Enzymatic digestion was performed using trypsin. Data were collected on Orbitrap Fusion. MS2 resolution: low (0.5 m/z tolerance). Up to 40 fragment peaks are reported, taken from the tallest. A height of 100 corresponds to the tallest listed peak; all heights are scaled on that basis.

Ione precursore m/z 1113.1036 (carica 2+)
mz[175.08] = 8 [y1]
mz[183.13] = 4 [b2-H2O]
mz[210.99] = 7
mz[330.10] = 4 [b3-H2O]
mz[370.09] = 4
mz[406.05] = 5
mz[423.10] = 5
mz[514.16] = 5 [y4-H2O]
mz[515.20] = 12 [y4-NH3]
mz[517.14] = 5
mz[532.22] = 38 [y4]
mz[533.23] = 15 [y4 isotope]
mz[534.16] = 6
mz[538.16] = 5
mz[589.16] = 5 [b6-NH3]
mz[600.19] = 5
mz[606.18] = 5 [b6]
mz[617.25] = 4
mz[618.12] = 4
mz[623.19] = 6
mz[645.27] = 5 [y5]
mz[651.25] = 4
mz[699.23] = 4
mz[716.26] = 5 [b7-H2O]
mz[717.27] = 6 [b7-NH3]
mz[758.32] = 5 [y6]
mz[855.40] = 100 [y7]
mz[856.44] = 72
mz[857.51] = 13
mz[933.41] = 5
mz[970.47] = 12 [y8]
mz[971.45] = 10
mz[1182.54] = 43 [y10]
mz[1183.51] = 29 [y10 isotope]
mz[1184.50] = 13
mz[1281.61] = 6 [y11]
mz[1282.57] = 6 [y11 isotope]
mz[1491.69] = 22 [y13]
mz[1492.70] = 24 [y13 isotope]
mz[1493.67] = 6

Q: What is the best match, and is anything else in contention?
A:
  VTFSNGQPIVPDDPIIPFIR: 0.99